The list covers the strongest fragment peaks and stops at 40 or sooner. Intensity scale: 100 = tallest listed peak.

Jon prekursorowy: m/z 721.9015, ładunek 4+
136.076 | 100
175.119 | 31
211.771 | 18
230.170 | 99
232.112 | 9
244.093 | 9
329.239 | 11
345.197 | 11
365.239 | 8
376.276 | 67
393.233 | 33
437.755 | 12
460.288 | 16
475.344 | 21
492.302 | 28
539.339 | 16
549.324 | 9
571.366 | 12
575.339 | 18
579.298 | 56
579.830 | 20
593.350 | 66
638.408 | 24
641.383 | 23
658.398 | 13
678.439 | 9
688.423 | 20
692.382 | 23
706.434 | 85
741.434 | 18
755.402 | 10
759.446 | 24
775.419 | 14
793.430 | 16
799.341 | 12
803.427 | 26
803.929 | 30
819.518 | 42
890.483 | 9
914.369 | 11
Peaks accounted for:
immonium Y 136.08
intact tag 230.17
int EN 244.09
a1 365.24
y1 376.28
b1 393.23
y2 475.34
b2 492.30
b3-H2O 575.34
b3 593.35
y3 638.41
y7++ 641.38
a4 678.44
b4-H2O 688.42
b4 706.43
b5 819.52
Top candidate: [+229.1629]-YVTLIYTNYENGK[+229.1629]NDYVK[+229.1629] - high, 99%
PTMs: a TMT 6/10/11-plex tag on the N-terminus, a TMT 6/10/11-plex tag on K13 and a TMT 6/10/11-plex tag on K18 | Theoretical neutral mass: 2883.5627 Da | Intensity explained: 60% | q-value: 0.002 | Protein: Glutathione S-transferase P 1 (Gstp1, P19157) | Protein's organism: Mus musculus | Residues whose order the peaks leave open: Y6-N11, G12-D15

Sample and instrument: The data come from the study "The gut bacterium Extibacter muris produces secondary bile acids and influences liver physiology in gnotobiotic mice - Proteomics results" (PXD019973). The biological material was derived from Mus musculus. The sample was digested using trypsin. Data acquired on Q Exactive HF.